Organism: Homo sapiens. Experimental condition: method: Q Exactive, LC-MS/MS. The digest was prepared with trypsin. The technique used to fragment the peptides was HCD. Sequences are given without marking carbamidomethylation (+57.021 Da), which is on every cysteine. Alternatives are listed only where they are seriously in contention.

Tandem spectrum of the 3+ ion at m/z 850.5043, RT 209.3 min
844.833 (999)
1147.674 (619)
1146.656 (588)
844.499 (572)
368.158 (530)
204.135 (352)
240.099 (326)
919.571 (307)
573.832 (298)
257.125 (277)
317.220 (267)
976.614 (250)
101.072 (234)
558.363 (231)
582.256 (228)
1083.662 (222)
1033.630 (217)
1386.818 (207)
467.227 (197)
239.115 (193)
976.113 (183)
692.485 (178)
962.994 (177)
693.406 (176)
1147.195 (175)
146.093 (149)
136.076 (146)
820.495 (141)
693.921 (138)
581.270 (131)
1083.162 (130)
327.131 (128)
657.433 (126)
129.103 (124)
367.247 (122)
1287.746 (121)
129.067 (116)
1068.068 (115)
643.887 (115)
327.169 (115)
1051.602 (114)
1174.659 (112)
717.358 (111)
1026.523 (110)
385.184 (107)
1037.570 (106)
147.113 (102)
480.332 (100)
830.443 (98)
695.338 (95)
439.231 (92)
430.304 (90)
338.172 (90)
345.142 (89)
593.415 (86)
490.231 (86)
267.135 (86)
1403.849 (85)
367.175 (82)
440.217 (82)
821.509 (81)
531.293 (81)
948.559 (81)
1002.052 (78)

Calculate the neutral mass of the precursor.
2548.491 Da; that is (m/z − 1.00728) times 3.

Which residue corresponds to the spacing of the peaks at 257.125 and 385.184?
The gap is 128.059, which matches glutamine (Q), residue mass 128.059.

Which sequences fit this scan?
1) QQQVDIPLRLLVPTQYVGAIIGK (very strong)

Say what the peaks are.
y1 +K at 147.11, y2 +G at 204.14, y3 +I at 317.22, y4 +I at 430.30, y6 +GA at 558.36, y7 +V at 657.43, y8 +Y at 820.50, y9 +Q at 948.56, y11 +PT at 1146.66, y11++ at 573.83, y17++ at 919.57, y18++ +I at 976.11, y19++ +D at 1033.63, y20++ +V at 1083.16, y21++ +Q at 1147.20, b2 +QQ at 257.13, b3 +Q at 385.18, b12 at 1403.85, y1-H2O at 129.10, b2-H2O at 239.12, b2-NH3 at 240.10, b3-H2O at 367.18, b3-NH3 at 368.16, b4-NH3 at 467.23, b5-H2O at 581.27, b5-NH3 at 582.26, b6-NH3 at 695.34, b9-NH3++ at 531.29, b10-NH3 at 1174.66, b11-NH3 at 1287.75, b11-H2O++ at 643.89, b12-NH3 at 1386.82, b19-H2O++ at 1051.60, a1 at 101.07, prec-H2O+++ at 844.50, prec-NH3+++ at 844.83, GA internal at 129.07, PTQ internal at 327.17, PLR internal at 367.25, IPLR internal at 480.33, PTQY internal at 490.23, PLRLL internal at 593.42, PLRLLV internal at 692.49, Imm-Y at 136.08, y18++ isotope at 976.61, y20++ isotope at 1083.66

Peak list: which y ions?
y1, y2, y3, y4, y6, y7, y8, y9, y11, y17, y18, y19, y20 and y21.